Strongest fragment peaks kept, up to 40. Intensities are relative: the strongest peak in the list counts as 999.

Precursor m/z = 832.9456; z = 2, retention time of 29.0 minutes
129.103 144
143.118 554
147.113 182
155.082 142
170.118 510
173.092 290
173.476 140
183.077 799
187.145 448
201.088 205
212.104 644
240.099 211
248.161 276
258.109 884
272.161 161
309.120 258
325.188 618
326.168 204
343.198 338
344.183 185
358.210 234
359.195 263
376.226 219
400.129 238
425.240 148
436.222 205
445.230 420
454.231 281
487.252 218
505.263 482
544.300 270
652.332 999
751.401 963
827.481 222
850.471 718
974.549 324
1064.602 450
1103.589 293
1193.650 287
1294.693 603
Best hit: EAGITEK[hydroxyisobutyryl]VVFEQTK [90%]
PTMs: hydroxyisobutyrylation on K7; Backbone bonds with an ion: 11 of 13; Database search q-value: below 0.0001; Protein match: Triosephosphate isomerase (Tpi1, P17751); Taxon: Mus musculus
Peaks accounted for:
- 652.332: y5
- 751.401: y6
- 258.109: b3
- 183.077: b2-H2O
- 850.471: y7
- 1294.693: y10
- 505.263: y4
- 1064.602: y8
- 445.230: internal TEK[hydroxyisobutyryl]
- 343.198: internal AGIT
- 173.092: a2
- 1193.650: y9
- 454.231: b5-H2O
- 248.161: y2
- 544.300: internal TEK[hydroxyisobutyryl]V
- 359.195: y3-NH3
- 358.210: y3-H2O
- 487.252: y4-H2O
- 240.099: b3-H2O
- 201.088: b2
- 344.183: internal EK[hydroxyisobutyryl]
- 147.113: y1
- 272.161: internal GIT
- 129.103: y1-H2O

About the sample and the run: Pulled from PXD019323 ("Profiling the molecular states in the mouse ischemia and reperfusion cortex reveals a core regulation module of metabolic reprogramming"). Source species: Mus musculus. Digestion: trypsin. Instrument and fragmentation method: Q Exactive Plus, HCD.